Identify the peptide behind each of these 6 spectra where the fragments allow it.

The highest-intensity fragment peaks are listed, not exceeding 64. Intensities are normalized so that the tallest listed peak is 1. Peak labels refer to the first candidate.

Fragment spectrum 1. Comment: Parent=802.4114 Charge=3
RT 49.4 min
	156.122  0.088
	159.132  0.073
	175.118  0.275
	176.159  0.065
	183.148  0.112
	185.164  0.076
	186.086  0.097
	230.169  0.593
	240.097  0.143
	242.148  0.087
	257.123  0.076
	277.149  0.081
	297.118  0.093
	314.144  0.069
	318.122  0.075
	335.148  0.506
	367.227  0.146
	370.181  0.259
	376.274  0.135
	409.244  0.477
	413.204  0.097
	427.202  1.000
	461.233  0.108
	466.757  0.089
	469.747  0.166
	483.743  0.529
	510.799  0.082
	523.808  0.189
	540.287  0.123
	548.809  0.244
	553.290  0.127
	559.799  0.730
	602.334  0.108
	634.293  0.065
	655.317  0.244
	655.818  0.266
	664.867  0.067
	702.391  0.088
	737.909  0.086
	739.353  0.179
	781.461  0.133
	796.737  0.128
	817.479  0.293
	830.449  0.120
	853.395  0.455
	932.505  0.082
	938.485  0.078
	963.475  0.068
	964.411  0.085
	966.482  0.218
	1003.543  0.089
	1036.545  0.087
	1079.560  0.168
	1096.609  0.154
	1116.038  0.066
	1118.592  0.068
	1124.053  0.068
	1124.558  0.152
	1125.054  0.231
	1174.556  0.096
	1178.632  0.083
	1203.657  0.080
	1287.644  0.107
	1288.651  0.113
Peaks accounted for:
- y1+ +R, 175.118
- y2+ +C(cam), 335.148
- y5+ +AVE, 634.293
- y10+, 1174.556
- y11+ +I, 1287.644
- b1+ +(tmt)-H, 367.227
- b5+, 1118.592
- b5++, 559.799
- b7++ +IP, 664.867
- y2-NH3+, 318.122
- parent-NH3+++, 796.737
- internal-D(na)IPI, 461.233
- whole tag, 230.169
- y11+ isotope, 1288.651
Putative peptide: (tmt)-HK(tmt)QEDIPISGWAVEC(cam)R and a sodium ion in place of a proton (+21.982 Da), position not fixed by the fragments - 90%

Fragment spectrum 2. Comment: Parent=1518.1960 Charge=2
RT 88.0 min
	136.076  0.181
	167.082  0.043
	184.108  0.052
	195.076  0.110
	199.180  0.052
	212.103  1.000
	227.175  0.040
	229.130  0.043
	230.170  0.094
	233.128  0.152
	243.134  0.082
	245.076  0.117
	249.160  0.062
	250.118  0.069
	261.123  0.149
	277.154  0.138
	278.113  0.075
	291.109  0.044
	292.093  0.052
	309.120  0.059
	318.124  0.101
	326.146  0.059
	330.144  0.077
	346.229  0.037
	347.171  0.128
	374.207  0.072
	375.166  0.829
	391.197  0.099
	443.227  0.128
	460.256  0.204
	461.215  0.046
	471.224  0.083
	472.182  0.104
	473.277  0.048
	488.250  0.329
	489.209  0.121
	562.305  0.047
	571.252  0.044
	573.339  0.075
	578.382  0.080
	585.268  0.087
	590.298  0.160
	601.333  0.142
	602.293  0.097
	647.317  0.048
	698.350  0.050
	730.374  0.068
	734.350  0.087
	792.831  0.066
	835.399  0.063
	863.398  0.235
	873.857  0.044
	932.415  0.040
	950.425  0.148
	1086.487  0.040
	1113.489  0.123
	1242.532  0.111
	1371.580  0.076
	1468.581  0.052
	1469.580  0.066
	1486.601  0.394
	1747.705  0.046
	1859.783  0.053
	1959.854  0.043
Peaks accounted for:
- b4+, 590.298
- b5+ +G, 647.317
- b6+ +S, 734.350
- b7+ +E, 863.398
- b8+ +S, 950.425
- b9+ +Y, 1113.489
- b10+ +E, 1242.532
- b11+ +E, 1371.580
- b12+ +D, 1486.601
- y2-H2O+, 245.076
- b8-H2O+, 932.415
- b12-H2O+, 1468.581
- a2+, 346.229
- a4+, 562.305
- a7+, 835.399
- internal-NPN, 326.146
- internal-PYL, 374.207
- internal-PNY, 375.166
- internal-NYL, 391.197
- internal-PYLV, 473.277
- internal-PNYL, 488.250
- internal-NPNY, 489.209
- internal-PNYLL, 601.333
- internal-PNYLLE, 730.374
- imm. Y, 136.076
- whole tag, 230.170
- b12-H2O+ isotope, 1469.580
Putative peptide: (tmt)-GSSEGSESYEEDPYLVVNPNYLLED at M+1 - 80% / (tmt)-GSSEGSESYEEDPYLVVNPN(deam)YLLED - 5%

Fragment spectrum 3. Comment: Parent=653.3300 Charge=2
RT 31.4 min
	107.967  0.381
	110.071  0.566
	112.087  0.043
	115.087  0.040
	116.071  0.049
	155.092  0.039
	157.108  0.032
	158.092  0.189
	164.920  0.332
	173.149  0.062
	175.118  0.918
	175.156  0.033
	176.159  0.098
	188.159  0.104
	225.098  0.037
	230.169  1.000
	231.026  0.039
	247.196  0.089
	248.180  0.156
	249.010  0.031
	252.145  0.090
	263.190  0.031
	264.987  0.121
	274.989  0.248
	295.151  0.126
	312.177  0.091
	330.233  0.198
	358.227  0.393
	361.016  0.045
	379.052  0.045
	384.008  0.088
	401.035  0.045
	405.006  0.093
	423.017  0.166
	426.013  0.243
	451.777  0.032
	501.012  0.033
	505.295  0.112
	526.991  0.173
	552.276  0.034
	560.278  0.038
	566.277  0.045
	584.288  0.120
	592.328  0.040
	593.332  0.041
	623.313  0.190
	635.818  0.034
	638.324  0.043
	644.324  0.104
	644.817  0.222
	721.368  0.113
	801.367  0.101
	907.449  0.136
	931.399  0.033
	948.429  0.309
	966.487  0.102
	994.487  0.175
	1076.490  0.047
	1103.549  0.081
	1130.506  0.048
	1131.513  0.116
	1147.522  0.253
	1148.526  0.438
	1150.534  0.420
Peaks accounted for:
- y1+ +R, 175.118
- y2+ +H, 312.177
- y5+ +QGS, 584.288
- b1+ +(tmt)-Q, 358.227
- b2+ +F, 505.295
- b3+ +S, 592.328
- b4+ +E, 721.368
- y1-H2O+, 157.108
- y1-NH3+, 158.092
- y2-NH3+, 295.151
- y5-H2O+, 566.277
- a1+, 330.233
- imm. H, 110.071
- imm. R-NH3, 112.087
- whole tag, 230.169
- b3+ isotope, 593.332
Putative peptide: (tmt)-QFSEQGSHR at M+1 - 99%
Bond coverage: 6 of 8

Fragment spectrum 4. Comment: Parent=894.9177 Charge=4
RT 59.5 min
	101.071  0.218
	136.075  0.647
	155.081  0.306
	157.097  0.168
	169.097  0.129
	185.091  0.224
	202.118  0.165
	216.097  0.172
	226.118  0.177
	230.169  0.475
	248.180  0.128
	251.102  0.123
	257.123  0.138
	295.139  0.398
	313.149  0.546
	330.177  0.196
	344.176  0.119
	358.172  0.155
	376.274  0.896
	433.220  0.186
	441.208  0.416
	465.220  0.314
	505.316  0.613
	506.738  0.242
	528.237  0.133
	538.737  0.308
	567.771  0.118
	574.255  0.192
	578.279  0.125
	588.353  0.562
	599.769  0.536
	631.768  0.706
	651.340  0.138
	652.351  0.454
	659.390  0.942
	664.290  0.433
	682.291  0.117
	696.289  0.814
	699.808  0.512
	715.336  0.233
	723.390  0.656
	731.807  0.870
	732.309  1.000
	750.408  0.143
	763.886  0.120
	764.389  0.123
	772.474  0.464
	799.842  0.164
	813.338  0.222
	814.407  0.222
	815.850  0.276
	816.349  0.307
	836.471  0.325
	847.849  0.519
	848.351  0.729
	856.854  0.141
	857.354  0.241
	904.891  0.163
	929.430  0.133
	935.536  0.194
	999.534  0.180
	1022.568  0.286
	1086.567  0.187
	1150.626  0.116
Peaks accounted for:
- y1+ +K(tmt), 376.274
- y2+ +E, 505.316
- y3+ +M(ox), 652.351
- y4+ +A, 723.390
- y5+ +L, 836.471
- y6+ +Y, 999.534
- y7+ +S, 1086.567
- y11++, 763.886
- b7++, 538.737
- b8++ +A, 574.255
- b9++ +D, 631.768
- b10++ +E, 696.289
- b11++ +A, 731.807
- b12++ +Y, 813.338
- b13++ +S, 856.854
- y3-CH4SO+, 588.353
- y4-CH4SO+, 659.390
- y5-CH4SO+, 772.474
- y6-CH4SO+, 935.536
- y7-CH4SO+, 1022.568
- y8-CH4SO+, 1150.626
- b13-H2O++, 847.849
- b14-NH3++, 904.891
- internal-GP, 155.081
- internal-PS-CO, 157.097
- internal-PA, 169.097
- internal-PS, 185.091
- internal-SQ, 216.097
- internal-GPA, 226.118
- internal-YS, 251.102
- internal-QQ, 257.123
- internal-PSQ-H2O, 295.139
- internal-PSQ, 313.149
- internal-PSQQ, 441.208
- internal-PSQQS, 528.237
- imm. Q, 101.071
- imm. Y, 136.075
- whole tag, 230.169
- b11++ isotope, 732.309
- y11++ isotope, 764.389
- b13-H2O++ isotope, 848.351
- b13++ isotope, 857.354
Putative peptide: (tmt)-NSM(diox)HVDMADEAYSIGPAPSQQSYLAM(ox)EK(tmt) - 60% / (tmt)-NSMHVDM(diox)ADEAYSIGPAPSQQSYLAM(ox)EK(tmt) - 25%

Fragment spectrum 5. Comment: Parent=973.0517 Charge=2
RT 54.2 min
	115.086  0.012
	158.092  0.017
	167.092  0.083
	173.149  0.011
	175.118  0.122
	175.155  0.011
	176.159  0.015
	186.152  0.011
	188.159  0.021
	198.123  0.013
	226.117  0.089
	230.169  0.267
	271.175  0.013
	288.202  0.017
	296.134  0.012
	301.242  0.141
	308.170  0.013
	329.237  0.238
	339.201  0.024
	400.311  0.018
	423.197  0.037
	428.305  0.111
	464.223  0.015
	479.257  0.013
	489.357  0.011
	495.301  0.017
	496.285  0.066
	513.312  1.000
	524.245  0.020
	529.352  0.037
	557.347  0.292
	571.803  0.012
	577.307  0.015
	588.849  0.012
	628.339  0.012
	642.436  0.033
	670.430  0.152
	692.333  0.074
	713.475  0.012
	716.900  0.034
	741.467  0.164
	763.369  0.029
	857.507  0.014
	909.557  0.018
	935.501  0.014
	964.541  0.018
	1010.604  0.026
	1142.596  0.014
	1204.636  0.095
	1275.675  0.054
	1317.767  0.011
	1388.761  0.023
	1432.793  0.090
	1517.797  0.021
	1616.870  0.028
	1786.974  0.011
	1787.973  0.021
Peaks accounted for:
- y1+ +R, 175.118
- y2+ +L, 288.202
- y4+ +PQ, 513.312
- y5+ +D, 628.339
- y7+ +H(cam)L, 935.501
- y10+ +PAT, 1204.636
- y11+ +A, 1275.675
- y12+ +I, 1388.761
- y13+ +E, 1517.797
- y14+ +V, 1616.870
- b1+ +(tmt)-V, 329.237
- b2+ +V, 428.305
- b3+ +E, 557.347
- b4+ +I, 670.430
- b5+ +A, 741.467
- b7+ +PA, 909.557
- b8+ +T, 1010.604
- b10+ +H(cam)L, 1317.767
- b11+ +D, 1432.793
- b11++, 716.900
- y1-NH3+, 158.092
- y2-NH3+, 271.175
- y4-H2O+, 495.301
- y4-NH3+, 496.285
- a1+, 301.242
- a2+, 400.311
- a3+, 529.352
- a4+, 642.436
- a5+, 713.475
- parent-NH3++, 964.541
- internal-PQ-CO, 198.123
- internal-PQ, 226.117
- internal-TH(cam), 296.134
- internal-H(cam)L, 308.170
- internal-PQL, 339.201
- internal-H(cam)LD, 423.197
- internal-PATH(cam), 464.223
- internal-TH(cam)LD, 524.245
- internal-PATH(cam)L, 577.307
- internal-PATH(cam)LD, 692.333
- whole tag, 230.169
Putative peptide: (tmt)-VVEIAPATH(cam)LDPQLR - 75%

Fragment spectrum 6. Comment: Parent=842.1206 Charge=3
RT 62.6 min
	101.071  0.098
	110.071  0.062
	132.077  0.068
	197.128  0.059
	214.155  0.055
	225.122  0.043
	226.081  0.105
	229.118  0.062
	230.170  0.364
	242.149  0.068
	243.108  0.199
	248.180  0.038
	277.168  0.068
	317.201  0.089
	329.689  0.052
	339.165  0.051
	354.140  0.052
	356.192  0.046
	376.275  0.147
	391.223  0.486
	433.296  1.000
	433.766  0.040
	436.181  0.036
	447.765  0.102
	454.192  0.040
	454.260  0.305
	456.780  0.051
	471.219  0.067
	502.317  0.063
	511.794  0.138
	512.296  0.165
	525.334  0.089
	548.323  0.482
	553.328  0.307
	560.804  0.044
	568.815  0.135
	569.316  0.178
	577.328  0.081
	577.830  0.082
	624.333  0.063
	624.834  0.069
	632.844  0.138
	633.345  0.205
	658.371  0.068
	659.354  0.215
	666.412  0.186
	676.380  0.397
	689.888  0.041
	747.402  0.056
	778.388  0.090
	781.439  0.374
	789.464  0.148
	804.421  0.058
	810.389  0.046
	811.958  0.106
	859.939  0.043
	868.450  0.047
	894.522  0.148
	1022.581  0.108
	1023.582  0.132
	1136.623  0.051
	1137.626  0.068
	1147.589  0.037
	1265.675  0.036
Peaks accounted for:
- y1+ +K(tmt), 376.275
- y2+ +G, 433.296
- y3+ +N(deam), 548.323
- y4+ +Q, 676.380
- y5+ +I, 789.464
- b1+ +(tmt)-S, 317.201
- b2+ +H, 454.260
- b3+ +V, 553.328
- b3++, 277.168
- b4+ +L, 666.412
- b5+ +D, 781.439
- b5++, 391.223
- b6+ +L, 894.522
- b6++, 447.765
- b7+ +Q, 1022.581
- b7++, 511.794
- b8+ +N, 1136.623
- b8++, 568.815
- b9++ +Q, 632.844
- y4-H2O+, 658.371
- y4-NH3+, 659.354
- b9-NH3++, 624.333
- a3+, 525.334
- internal-LQ-CO, 214.155
- internal-LD, 229.118
- internal-LQ, 242.149
- internal-QN, 243.108
- internal-LQN, 356.192
- internal-DLQN, 471.219
- imm. Q, 101.071
- imm. H, 110.071
- whole tag, 230.170
- b7++ isotope, 512.296
- b8++ isotope, 569.316
- b9-NH3++ isotope, 624.834
- b9++ isotope, 633.345
- b7+ isotope, 1023.582
- b8+ isotope, 1137.626
Putative peptide: (tmt)-SHVLDLQNQLDNQIQN(deam)GK(tmt) at M+1 - 90%
Bond coverage: 14 of 17

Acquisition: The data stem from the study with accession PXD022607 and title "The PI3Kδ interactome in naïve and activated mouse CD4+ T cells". Sample species: Mus musculus. The sample: material: CD4+ T cell blasts; extract: streptavidin affinity purification; mixed: p110δ-AviTag vs control pull-down, unstimulated vs TCR-stimulated. Cleavage enzyme: trypsin. Precursors were fragmented using HCD; instrument: Q Exactive Plus.